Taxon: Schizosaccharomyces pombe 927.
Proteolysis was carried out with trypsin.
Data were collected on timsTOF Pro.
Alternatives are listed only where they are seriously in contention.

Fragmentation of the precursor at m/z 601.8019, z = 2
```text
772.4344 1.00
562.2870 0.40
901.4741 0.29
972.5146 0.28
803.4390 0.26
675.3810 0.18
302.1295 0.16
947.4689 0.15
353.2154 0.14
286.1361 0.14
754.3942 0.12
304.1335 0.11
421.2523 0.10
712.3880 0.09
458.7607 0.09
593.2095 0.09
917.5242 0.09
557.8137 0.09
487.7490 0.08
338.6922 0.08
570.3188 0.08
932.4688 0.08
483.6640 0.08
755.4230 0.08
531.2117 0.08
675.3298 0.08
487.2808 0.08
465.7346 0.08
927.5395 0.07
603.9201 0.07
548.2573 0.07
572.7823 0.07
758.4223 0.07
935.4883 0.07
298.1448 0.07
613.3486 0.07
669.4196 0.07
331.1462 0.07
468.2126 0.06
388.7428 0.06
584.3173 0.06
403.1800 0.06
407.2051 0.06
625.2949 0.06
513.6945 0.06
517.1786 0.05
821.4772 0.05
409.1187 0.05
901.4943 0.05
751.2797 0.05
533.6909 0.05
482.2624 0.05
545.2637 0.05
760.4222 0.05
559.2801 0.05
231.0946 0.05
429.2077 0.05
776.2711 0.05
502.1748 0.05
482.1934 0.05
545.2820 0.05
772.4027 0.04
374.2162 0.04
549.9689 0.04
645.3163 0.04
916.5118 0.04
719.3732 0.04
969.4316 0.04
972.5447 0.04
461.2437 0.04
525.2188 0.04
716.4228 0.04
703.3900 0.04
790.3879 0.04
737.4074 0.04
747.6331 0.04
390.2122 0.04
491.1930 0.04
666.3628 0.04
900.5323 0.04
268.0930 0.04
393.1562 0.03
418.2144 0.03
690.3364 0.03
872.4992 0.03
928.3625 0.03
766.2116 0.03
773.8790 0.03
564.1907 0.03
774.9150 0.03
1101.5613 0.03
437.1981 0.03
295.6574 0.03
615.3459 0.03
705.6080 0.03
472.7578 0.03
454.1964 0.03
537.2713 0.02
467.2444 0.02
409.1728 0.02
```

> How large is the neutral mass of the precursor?
That works out to 1201.589 Da: (m/z − 1.00728) × 2.

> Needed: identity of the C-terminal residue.
It is arginine (R).

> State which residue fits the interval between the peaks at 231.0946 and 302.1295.
Observed difference: 71.0349. Matching residue: alanine (A). Residue mass: 71.0371.

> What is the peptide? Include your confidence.
#1 TEAEPLTTGQR | 99%

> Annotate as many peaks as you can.
| m/z | ion |
|---|---|
| 461.2437 | y4 |
| 562.2870 | y5 |
| 675.3810 | y6 |
| 772.4344 | y7 |
| 901.4741 | y8 |
| 972.5146 | y9 |
| 1101.5613 | y10 |
| 231.0946 | b2 |
| 302.1295 | b3 |
| 545.2637 | y5-NH3 |

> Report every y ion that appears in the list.
y4, y5, y6, y7, y8, y9 and y10.

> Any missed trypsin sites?
No.

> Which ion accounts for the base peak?
m/z 772.4344 is assigned as y7, that is, the last 7 residues (PLTTGQR), charge 1+.

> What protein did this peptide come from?
Uncharacterized mitochondrial carrier C83.13 (SPBC83.13, P78763), residues 198 to 208.